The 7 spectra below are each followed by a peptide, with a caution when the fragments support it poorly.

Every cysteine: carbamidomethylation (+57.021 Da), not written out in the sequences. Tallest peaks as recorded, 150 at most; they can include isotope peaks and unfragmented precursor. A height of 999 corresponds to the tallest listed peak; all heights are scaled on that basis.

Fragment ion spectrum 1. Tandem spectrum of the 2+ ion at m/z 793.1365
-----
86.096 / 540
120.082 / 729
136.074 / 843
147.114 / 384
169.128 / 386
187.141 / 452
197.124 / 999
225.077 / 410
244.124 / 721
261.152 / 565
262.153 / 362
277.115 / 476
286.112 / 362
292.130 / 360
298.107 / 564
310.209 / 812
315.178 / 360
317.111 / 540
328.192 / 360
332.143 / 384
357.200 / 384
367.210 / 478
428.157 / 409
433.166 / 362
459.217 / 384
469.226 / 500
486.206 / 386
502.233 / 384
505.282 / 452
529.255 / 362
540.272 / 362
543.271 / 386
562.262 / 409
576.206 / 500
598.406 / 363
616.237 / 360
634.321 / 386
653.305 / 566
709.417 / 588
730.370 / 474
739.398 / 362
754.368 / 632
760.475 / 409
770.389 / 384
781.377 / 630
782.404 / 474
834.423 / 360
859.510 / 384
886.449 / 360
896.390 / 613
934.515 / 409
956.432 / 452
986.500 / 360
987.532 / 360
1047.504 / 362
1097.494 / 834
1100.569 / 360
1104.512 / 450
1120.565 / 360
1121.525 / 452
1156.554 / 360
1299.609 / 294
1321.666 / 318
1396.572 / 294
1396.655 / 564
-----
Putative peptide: unassigned

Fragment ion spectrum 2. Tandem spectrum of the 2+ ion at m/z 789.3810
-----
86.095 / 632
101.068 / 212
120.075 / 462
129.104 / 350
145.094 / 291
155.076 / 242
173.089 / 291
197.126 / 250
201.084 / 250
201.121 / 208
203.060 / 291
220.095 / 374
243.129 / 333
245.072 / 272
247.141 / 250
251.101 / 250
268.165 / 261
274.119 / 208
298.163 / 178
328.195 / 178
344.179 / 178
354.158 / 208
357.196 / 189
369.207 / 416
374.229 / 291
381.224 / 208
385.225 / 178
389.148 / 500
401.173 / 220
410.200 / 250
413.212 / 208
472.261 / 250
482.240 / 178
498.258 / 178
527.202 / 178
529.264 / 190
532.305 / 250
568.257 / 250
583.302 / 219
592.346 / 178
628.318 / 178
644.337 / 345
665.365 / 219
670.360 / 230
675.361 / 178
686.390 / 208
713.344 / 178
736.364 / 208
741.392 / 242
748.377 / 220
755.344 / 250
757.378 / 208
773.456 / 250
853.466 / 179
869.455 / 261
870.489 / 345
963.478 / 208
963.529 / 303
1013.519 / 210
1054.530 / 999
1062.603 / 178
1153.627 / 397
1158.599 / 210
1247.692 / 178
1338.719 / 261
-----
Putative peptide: no confident match

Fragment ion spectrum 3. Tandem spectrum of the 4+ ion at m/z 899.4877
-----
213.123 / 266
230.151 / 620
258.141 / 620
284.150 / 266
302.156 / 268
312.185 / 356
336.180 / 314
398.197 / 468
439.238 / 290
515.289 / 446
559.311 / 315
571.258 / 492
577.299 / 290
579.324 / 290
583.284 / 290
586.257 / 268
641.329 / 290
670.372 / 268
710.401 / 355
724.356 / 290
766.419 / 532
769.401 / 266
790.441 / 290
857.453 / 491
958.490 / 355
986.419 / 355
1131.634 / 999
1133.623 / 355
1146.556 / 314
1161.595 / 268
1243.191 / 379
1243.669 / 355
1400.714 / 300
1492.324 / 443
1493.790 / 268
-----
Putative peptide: unassigned

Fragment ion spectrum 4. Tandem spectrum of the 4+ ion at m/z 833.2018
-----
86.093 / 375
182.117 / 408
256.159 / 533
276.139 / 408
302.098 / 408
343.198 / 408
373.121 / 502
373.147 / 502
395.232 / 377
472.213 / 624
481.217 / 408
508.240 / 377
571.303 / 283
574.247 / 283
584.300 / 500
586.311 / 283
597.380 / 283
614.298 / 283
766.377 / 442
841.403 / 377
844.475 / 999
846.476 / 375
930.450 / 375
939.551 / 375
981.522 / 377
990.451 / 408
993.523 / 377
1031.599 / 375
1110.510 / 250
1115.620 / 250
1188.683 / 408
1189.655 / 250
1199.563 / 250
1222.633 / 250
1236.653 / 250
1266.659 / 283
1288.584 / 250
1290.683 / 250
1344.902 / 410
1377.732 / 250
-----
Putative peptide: none found

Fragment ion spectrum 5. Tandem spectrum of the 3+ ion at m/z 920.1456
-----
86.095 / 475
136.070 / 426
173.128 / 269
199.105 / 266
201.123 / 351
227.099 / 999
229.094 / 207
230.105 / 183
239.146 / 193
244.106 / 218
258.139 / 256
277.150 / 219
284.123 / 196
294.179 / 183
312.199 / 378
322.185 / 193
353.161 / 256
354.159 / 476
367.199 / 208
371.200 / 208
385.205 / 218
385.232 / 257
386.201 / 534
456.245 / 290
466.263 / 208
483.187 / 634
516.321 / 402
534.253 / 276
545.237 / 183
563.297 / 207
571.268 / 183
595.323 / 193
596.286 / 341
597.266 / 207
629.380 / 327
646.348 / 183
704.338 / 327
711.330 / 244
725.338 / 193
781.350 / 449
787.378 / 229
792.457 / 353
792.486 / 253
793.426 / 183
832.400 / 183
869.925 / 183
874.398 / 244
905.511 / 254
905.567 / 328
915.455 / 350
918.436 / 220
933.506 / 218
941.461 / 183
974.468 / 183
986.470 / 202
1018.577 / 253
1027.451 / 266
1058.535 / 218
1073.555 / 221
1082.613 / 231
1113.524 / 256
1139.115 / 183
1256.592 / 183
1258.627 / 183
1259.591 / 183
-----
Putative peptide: no peptide assigned

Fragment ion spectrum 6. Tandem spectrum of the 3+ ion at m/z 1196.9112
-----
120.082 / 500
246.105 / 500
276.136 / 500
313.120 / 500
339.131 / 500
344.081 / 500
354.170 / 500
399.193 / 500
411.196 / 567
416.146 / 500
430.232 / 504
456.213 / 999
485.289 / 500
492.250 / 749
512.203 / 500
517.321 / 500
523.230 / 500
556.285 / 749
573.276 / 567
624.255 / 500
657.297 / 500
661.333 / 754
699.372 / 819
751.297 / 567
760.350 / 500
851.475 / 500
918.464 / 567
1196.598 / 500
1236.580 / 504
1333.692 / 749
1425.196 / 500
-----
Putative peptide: none found

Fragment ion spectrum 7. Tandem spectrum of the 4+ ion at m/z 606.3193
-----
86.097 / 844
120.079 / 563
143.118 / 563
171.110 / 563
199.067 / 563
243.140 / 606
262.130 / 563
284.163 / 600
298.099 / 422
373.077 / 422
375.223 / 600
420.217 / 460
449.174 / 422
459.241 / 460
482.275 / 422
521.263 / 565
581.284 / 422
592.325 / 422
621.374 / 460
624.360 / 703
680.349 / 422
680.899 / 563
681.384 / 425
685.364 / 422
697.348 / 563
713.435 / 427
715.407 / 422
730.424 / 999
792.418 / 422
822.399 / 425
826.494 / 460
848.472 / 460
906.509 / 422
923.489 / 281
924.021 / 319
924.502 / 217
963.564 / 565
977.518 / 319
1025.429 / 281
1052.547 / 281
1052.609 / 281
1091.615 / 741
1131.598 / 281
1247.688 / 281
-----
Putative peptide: none found

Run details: Sample from Homo sapiens. Shotgun proteome profiling of a human induced pluripotent stem cell line using a long monolithic silica C18 column without prefractionation. Replicate injections were measured to build a protein database; no experimental comparison is designed. Tryptic peptides from 4 µg cell lysate, injected onto 2 m monolithic silica C18 capillary column (100 µm i.d.), 8 h gradient at 500 nL/min, TripleTOF 5600. The peptides result from digestion with trypsin. Acquisition instrument: TripleTOF 5600.